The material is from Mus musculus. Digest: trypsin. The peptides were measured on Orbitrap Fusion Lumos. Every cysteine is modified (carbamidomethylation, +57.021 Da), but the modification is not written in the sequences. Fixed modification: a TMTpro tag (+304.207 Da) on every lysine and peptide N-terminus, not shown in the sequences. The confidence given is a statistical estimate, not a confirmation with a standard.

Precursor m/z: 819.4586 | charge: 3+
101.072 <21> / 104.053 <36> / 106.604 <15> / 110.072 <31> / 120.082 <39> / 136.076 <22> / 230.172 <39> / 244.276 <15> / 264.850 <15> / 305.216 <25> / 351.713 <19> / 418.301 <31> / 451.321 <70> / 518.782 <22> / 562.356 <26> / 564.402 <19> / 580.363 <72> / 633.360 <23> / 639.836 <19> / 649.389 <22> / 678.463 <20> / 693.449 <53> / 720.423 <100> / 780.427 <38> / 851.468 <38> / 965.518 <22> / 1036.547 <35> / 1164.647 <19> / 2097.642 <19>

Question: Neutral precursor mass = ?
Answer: 2455.354 Da, from (m/z − 1.00728) × 3.

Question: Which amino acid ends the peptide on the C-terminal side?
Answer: It is lysine (K).

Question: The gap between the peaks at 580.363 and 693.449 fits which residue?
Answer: The interval measures 113.086 and matches leucine or isoleucine (L/I), residue mass 113.084.

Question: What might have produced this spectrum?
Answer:
  LGSSAMNAQNIQMLLEK (99%)

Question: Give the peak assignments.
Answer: y1 451.321 | y2 580.363 | y3 693.449 | b1 418.301 | b3 562.356 | b4 649.389 | b5 720.423 | b6 851.468 | b7 965.518 | b8 1036.547 | imm Q 101.072 | imm M 104.053 | tag ion 305.216

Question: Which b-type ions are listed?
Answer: b1, b3, b4, b5, b6, b7 and b8.

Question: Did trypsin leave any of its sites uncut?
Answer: No, none.

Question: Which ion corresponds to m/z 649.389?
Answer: The identity of the m/z 649.389 peak is b4: the first 4 residues (LGSS), charge 1+.